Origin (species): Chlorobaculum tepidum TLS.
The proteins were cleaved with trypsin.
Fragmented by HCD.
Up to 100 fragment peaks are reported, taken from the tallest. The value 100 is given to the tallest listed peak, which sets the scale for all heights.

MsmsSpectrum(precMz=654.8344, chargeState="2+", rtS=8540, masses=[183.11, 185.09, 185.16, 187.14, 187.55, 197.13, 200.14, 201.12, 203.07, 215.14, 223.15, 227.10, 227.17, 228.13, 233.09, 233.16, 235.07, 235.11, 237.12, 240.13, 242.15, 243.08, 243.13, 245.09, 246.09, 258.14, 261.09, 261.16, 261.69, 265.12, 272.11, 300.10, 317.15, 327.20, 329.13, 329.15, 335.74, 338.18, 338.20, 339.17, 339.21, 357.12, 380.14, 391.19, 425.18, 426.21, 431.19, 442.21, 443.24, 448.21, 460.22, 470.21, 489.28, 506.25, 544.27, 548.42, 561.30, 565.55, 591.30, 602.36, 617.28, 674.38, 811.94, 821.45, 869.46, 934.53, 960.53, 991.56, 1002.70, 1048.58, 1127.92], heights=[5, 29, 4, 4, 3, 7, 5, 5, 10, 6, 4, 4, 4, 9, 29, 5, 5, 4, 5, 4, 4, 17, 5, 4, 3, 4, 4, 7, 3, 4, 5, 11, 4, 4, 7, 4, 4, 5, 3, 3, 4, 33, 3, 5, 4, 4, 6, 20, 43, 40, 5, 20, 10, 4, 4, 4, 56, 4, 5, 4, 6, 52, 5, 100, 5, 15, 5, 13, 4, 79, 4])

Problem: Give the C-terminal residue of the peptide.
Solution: Residue: arginine (R).

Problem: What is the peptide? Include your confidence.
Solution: EMGGLFILGSER (0.99)

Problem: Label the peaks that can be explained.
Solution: [(391.19, "y_3"), (448.21, "y_4"), (561.30, "y_5"), (674.38, "y_6"), (821.45, "y_7"), (934.53, "y_8"), (991.56, "y_9"), (1048.58, "y_10"), (261.09, "b_2"), (431.19, "y_4-17"), (544.27, "y_5-17"), (243.08, "b_2-18"), (300.10, "b_3-18"), (357.12, "b_4-18"), (470.21, "b_5-18"), (617.28, "b_6-18"), (233.09, "a_2"), (227.17, "internal-IL"), (228.13, "internal-GGL"), (233.16, "internal-LF-28"), (240.13, "internal-LGS-18"), (246.09, "internal-MGG"), (258.14, "internal-LGS"), (261.16, "internal-LF")]

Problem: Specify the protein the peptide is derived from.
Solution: Protein translocase subunit SecA (secA, Q8KD18), residues 671 to 682.

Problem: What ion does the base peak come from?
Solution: Peak at m/z 821.45, assigned y_7: the last 7 residues (FILGSER), charge 1+.